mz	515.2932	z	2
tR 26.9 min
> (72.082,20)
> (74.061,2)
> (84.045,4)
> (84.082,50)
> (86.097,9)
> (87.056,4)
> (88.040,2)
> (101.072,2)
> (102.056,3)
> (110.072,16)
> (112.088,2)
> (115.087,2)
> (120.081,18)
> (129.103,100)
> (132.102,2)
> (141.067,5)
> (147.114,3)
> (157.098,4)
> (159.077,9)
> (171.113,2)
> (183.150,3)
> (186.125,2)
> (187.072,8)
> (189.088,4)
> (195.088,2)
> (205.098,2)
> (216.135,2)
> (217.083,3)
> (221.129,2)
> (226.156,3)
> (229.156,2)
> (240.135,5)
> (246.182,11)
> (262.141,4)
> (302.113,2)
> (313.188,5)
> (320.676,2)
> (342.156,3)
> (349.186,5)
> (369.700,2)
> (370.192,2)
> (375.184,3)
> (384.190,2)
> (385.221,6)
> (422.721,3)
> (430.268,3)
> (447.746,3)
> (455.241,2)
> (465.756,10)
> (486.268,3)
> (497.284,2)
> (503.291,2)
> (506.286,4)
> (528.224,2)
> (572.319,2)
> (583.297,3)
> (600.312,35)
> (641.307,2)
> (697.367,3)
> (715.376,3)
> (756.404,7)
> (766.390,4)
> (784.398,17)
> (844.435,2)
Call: RLDTNPSKV - confident
Chemical formula: C43H76N14O15; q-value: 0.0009; Protein match: Probable E3 ubiquitin-protein ligase HERC3 (HERC3, Q15034); Protein positions: 535-543; Protein's organism: Homo sapiens; Stretches of unproven order: R1-D3, K8-V9
Fragment annotation:
ion	m/z
imm V	72.082
imm T	74.061
imm K-NH3	84.082
imm L/I	86.097
imm N	87.056
imm D	88.040
imm R-NH3	112.088
y2-NH3	229.156
y2	246.182
int PSK	313.188
b6(2+)	349.186
b7-NH3(2+)	384.190
b3	385.221
y4	430.268
b8-H2O(2+)	447.746
b4	486.268
precursor-H2O(2+)	506.286
a5	572.319
b5	600.312
b6	697.367
a7	756.404
b7-H2O	766.390
b7	784.398

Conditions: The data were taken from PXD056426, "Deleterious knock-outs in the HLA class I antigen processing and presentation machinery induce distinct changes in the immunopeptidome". Sample organism: Homo sapiens. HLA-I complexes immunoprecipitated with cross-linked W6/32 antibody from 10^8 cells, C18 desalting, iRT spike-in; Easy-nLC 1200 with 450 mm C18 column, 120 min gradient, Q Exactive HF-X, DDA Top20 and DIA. Sample conditions: strain: HAP1; material: cultured cells; extract: HLA class I immunopeptides (W6/32 immunoprecipitation). The spectra come from peptides that were not subjected to protease digestion. Fragment ions were generated by HCD.